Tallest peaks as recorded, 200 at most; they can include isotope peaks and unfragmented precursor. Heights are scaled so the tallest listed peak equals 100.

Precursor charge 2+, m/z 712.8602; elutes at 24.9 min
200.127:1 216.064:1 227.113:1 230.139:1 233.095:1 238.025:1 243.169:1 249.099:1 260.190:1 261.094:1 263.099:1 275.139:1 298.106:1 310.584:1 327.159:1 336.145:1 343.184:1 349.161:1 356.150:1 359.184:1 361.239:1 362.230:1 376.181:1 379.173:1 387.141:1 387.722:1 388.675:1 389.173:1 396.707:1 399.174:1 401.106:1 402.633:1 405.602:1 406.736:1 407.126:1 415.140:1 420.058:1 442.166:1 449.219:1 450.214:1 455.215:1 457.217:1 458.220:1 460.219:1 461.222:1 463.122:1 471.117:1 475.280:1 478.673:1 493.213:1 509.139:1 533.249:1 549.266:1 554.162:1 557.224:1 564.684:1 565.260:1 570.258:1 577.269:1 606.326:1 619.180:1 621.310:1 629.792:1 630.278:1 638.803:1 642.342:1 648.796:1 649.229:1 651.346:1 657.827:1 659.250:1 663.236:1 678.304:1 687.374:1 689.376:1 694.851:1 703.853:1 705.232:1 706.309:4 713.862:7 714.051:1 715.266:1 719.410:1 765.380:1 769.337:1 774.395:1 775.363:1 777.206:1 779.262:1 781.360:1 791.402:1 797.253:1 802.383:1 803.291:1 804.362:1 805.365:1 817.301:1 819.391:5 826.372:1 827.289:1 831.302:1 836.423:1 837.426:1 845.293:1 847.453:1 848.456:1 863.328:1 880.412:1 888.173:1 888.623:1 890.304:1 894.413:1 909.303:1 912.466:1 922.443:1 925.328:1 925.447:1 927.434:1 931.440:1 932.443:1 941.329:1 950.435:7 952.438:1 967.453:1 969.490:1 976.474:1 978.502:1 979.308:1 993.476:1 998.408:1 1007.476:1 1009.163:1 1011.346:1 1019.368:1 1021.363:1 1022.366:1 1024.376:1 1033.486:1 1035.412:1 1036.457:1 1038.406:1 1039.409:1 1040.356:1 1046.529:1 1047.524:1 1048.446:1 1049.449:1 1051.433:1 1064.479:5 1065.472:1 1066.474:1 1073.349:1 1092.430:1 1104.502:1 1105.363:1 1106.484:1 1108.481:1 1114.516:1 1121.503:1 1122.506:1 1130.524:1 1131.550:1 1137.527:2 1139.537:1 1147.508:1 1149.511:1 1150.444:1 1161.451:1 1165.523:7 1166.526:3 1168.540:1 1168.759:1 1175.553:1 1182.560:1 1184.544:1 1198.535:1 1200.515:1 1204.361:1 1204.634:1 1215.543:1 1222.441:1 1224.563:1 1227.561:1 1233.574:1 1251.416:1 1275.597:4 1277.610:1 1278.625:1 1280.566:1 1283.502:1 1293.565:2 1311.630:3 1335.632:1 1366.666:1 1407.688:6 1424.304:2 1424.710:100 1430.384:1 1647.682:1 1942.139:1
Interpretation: REYQELMNTKL [firm, 99%]
Molecular formula: C61H101N17O20S
Calculated monoisotopic mass: 1423.7129 Da
Precursor mass error: -5.0 ppm
Species: Homo sapiens
Neutral mass: 1423.706 Da
Order taken from the database: R1-Q4, K10-L11
Labelled peaks: [(243.169, "y2-NH3+"), (361.239, "y3+"), (460.219, "internal LMNT"), (475.280, "y4+"), (549.266, "a4+"), (577.269, "b4+"), (606.326, "y5+"), (638.803, "b10-NH3++"), (703.853, "precursor-H2O++"), (706.309, "b5+"), (719.410, "y6+"), (791.402, "a6+"), (819.391, "b6+"), (922.443, "a7+"), (950.435, "b7+"), (1064.479, "b8+"), (1065.472, "b8+ isotope"), (1137.527, "a9+"), (1147.508, "b9-H2O+"), (1165.523, "b9+"), (1166.526, "b9+ isotope"), (1275.597, "b10-H2O+"), (1424.710, "precursor+")]

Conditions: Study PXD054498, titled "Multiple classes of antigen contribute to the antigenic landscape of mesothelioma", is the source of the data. Sampled organism(s): Homo sapiens. Sample details: material: pleural effusion cells; clinical group: epithelioid malignant pleural mesothelioma; extract: HLA class I peptides (W6/32 immunoprecipitation). Note that the peptides were measured with no protease digestion. Data acquired on Bruker Daltonics timsTOF series.